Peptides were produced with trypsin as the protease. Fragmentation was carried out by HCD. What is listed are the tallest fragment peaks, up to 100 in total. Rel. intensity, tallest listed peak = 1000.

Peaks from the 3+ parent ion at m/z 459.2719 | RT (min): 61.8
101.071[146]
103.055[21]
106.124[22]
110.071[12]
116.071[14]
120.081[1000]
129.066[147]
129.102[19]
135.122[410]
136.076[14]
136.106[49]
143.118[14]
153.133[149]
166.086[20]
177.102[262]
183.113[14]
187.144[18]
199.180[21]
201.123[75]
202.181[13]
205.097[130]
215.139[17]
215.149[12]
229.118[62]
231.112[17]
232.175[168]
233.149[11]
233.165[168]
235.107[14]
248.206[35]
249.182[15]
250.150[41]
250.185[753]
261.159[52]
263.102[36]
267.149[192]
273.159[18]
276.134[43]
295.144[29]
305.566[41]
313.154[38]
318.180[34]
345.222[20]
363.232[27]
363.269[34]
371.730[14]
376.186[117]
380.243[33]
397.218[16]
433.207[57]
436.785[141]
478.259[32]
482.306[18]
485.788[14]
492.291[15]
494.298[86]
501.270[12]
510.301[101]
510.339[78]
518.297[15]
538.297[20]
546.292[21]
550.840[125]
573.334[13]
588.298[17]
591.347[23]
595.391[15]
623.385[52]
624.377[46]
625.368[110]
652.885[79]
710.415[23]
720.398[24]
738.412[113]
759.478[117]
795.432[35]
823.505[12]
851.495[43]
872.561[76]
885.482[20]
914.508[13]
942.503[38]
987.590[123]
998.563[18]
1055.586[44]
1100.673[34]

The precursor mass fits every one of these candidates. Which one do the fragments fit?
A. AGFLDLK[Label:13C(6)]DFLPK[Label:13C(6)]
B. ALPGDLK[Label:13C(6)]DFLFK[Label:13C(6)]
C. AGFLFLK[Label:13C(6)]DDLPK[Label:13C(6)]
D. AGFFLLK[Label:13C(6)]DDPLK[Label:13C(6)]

Result: A, AGFLDLK[Label:13C(6)]DFLPK[Label:13C(6)].

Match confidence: secure, 99%
Annotation: 153.133: y1; 250.185: y2; 363.269: y3; 510.339: y4; 625.368: y5; 759.478: y6; 380.243: y6++; 872.561: y7; 436.785: y7++; 987.590: y8; 494.298: y8++; 1100.673: y9; 550.840: y9++; 624.377: y10++; 652.885: y11++; 129.066: b2; 276.134: b3; 135.122: y1-H2O; 136.106: y1-NH3; 232.175: y2-H2O; 371.730: y6-NH3++; 485.788: y8-NH3++; 101.071: a2; 177.102: internal GF-CO; 201.123: internal LD-CO; 205.097: internal GF; 229.118: internal LD; 233.165: internal FL-CO; 235.107: internal DF-CO; 248.206: internal LK[Label:13C(6)]; 250.150: internal K[Label:13C(6)]D; 261.159: internal FL; 263.102: internal DF; 318.180: internal GFL; 363.232: internal DLK[Label:13C(6)]; 376.186: internal FLD; 397.218: internal K[Label:13C(6)]DF; 433.207: internal GFLD; 478.259: internal DLK[Label:13C(6)]D; 510.301: internal LK[Label:13C(6)]DF; 120.081: immonium F